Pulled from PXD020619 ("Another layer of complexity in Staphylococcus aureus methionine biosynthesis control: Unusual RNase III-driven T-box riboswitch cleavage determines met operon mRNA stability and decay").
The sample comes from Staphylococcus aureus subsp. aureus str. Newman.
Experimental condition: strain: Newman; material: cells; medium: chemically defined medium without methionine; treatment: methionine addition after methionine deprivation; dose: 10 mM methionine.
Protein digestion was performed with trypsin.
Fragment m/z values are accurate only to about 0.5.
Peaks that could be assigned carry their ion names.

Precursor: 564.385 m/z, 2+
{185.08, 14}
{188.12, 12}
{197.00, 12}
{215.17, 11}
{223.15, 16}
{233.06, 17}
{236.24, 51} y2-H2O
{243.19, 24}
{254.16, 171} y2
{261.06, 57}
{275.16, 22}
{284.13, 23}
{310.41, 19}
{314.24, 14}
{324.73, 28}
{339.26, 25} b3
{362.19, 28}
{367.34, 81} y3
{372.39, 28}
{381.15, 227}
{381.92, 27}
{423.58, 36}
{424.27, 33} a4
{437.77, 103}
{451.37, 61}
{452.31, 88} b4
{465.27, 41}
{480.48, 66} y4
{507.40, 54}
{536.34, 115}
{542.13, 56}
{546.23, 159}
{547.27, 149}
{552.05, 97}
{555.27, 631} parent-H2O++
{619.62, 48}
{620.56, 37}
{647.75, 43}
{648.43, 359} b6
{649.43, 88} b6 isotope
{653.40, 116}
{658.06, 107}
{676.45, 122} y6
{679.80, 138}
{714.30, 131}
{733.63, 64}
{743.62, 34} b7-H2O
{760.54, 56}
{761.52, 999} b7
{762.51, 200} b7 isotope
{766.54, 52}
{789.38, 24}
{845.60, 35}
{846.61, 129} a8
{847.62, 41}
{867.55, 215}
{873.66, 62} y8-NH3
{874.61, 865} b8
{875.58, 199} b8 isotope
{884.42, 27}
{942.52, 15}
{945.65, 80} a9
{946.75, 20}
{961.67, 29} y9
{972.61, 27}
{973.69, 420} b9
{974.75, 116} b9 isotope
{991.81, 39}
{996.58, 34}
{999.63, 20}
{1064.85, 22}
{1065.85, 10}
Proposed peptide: R(+10.01)ATIPVLIVK(+8.01) - 99%
PTMs: a heavy SILAC label on R1 and a heavy SILAC label on K10 | Chemical formula: C40[13C]12H96N8[15N]6O12 | Calculated mass: 1126.7557 Da | Share of listed intensity explained: 64% | From protein: Universal stress protein family protein (NWMN_1600, A0A0H3K8R0) | Species: Staphylococcus aureus | Neutral mass: 1126.755 Da